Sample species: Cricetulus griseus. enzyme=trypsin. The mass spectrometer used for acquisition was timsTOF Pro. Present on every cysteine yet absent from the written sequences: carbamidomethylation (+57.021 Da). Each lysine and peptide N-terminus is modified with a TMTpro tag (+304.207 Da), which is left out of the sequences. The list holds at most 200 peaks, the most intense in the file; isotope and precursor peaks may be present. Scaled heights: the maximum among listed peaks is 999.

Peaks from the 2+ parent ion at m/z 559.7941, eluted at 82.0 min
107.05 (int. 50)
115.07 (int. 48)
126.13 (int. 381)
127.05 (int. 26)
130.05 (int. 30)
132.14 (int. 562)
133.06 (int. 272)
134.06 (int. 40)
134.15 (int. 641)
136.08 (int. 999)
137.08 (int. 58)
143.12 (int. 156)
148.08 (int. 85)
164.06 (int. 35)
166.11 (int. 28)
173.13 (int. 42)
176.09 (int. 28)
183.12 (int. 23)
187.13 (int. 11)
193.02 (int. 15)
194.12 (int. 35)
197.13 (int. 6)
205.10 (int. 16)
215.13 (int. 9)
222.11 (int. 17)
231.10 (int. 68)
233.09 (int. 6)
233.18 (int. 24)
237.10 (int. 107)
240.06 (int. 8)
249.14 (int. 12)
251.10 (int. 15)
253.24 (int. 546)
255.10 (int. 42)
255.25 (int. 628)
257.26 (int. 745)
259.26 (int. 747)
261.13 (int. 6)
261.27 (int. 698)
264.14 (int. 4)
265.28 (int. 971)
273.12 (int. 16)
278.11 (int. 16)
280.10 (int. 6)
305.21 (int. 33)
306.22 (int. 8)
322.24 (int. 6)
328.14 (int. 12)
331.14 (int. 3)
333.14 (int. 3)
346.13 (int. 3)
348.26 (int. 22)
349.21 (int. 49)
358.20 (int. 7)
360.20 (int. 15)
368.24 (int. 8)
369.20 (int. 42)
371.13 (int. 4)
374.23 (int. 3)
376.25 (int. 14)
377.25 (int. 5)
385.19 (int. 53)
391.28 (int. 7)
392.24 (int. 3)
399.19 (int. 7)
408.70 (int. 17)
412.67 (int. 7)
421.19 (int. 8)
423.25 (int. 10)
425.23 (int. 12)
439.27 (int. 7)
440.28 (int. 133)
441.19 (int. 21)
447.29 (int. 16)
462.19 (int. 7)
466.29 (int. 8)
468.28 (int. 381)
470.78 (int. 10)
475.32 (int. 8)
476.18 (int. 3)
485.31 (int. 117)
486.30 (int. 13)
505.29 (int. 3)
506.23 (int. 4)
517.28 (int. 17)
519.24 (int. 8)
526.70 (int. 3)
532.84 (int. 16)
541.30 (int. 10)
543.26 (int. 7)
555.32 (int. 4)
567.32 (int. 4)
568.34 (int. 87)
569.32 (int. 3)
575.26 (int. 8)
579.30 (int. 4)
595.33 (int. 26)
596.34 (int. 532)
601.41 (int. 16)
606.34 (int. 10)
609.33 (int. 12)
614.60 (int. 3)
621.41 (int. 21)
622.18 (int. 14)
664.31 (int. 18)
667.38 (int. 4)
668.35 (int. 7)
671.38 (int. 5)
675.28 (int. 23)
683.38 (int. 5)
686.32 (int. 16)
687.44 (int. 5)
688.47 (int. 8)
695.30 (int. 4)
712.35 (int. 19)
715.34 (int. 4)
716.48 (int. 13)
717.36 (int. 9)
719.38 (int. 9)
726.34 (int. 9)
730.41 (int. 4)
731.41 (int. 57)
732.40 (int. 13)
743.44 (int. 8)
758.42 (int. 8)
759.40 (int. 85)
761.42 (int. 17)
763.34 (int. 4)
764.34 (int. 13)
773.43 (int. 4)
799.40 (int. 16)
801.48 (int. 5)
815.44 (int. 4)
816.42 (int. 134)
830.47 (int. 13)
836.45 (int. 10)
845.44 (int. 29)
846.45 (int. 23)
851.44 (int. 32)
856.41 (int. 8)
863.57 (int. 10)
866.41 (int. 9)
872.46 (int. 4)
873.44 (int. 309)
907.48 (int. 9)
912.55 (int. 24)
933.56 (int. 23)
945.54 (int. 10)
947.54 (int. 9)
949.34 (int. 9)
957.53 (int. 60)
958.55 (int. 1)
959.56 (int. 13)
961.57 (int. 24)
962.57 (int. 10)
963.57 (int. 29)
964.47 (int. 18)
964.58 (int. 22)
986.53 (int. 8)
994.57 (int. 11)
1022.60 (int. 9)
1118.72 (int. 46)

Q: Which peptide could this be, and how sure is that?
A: YQYGGLN
Probability: 90%
Not ruled out: none in contention

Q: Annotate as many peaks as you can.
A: [(126.13, "tag reporter"), (132.14, "tag reporter"), (134.15, "tag reporter"), (136.08, "imm. Y"), (137.08, "imm. Y+i"), (440.28, "a1"), (468.28, "b1"), (506.23, "y5-NH3"), (568.34, "a2"), (596.34, "b2"), (731.41, "a3"), (759.40, "b3"), (799.40, "b4-NH3"), (816.42, "b4"), (845.44, "a5"), (846.45, "a5+i"), (873.44, "b5"), (986.53, "b6")]

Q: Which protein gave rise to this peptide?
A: Serine/threonine-protein phosphatase (Ppp1cb, A0A8C2LGL9), residues 304 to 310 (not unique: other genes encoding it, 1).

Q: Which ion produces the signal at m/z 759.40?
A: The ion b3 gives the peak at m/z 759.40; it corresponds to the first 3 residues (YQY), charge 1+.